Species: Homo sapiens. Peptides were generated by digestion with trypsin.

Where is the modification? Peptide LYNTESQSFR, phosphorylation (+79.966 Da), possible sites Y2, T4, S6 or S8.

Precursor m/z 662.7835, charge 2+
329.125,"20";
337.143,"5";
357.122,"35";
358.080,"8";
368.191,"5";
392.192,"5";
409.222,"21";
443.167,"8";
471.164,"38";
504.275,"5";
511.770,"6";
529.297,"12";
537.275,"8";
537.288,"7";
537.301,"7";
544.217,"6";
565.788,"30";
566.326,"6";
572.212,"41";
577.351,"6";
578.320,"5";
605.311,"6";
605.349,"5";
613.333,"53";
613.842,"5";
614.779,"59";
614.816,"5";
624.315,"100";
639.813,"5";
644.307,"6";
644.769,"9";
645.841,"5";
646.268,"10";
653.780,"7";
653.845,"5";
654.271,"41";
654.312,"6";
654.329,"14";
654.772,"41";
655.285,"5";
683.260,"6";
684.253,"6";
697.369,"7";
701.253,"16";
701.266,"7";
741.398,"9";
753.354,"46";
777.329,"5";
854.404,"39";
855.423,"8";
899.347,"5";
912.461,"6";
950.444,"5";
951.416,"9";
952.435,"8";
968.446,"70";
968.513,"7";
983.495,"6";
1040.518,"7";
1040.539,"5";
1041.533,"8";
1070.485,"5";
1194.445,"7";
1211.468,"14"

Evidence: b3 at 471.164, y7 at 854.404 and y8 at 968.446. Fits Y2. Does not fit T4. Agreement with y5 at 624.315, y6 at 753.354 and y8 at 968.446 is found for Y2 but not for S6. The site that agrees with y5 at 624.315, y6 at 753.354 and y8 at 968.446 is Y2 and not S8. Site assignment: Y2 (LY[+79.9663]NTESQSFR).

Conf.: 0.99
Explained peaks: y3 +SFR at 409.222, y4 +Q at 537.275, y5 +S at 624.315, y6 +E at 753.354, y7 +T at 854.404, y8 +N at 968.446, y9 +Y[+79.9663] at 1211.468, b2 +LY[+79.9663] at 357.122, b3 +N at 471.164, b4 +T at 572.212, b5 +E at 701.253, y3-NH3 at 392.192, y8-H2O at 950.444, y8-NH3 at 951.416, y9-NH3 at 1194.445, a2 at 329.125, a3 at 443.167, a4 at 544.217, parent-H2O++ at 653.780, parent-NH3++ at 654.271, Y[+79.9663]N internal at 358.080, parent-NH3++ isotope at 654.772